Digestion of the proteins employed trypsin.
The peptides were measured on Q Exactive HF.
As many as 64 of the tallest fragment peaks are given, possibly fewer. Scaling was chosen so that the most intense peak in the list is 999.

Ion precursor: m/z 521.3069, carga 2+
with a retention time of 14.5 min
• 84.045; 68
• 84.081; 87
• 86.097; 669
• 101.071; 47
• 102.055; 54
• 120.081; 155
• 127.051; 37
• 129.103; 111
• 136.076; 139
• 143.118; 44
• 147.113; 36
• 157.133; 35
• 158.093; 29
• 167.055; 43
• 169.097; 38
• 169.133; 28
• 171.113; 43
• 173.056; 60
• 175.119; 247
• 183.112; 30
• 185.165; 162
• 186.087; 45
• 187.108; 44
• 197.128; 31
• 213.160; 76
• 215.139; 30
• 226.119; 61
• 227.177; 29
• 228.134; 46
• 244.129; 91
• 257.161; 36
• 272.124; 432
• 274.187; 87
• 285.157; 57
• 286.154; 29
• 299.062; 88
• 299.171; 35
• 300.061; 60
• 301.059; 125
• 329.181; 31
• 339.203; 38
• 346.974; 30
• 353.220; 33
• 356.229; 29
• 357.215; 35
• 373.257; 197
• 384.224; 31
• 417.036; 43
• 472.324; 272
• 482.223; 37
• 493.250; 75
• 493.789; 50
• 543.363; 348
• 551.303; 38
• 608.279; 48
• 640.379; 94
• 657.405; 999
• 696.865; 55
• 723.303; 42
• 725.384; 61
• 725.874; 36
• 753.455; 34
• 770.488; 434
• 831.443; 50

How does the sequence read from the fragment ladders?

For precursor m/z 521.3069 and charge 2+: neutral mass 1040.599 Da.

Here is the y series, read from the C-terminus and starting from water plus a proton (19.018):
y1 175.119: +156.101 = R
y2 274.187: +99.068 = V
y3 373.257: +99.070 = V
y4 472.324: +99.067 = V
y5 543.363: +71.039 = A
y6 657.405: +114.042 = N
y7 770.488: +113.083 = L/I
MH+ exceeds the last y ion by 271.12, corresponding to a gap that could be D + R

b ions: N-terminus first, starting mass one proton (1.007):
b2 173.056: +172.049 = a gap that could be D + G
b3 272.124: +99.068 = V

The steps fix (172.049 Da)VLNAVVVR, where a mass stands for residues that they leave open. Mass does not tell L from I, so L stands for either.

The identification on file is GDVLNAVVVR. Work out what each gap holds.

172.049 Da is GD, whose residues add up to 172.048.
The whole peptide comes to 1040.598 Da, against 1040.599 measured.

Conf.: very strong
Ion assignments: 657.405 -> y6; 86.097 -> Imm-L/I; 770.488 -> y7; 272.124 -> b3; 543.363 -> y5; 472.324 -> y4; 175.119 -> y1; 373.257 -> y3; 185.165 -> int VL-CO; 640.379 -> y6-NH3; 244.129 -> a3; 274.187 -> y2; 213.160 -> int VL; 173.056 -> b2; 285.157 -> int NAV; 228.134 -> int LN; 186.087 -> int NA; 143.118 -> int AV-CO; 171.113 -> int AV; 482.223 -> b5-NH3; 257.161 -> y2-NH3; 299.171 -> int LNA; 753.455 -> y7-NH3; 384.224 -> int NAVV; 356.229 -> y3-NH3; 158.093 -> y1-NH3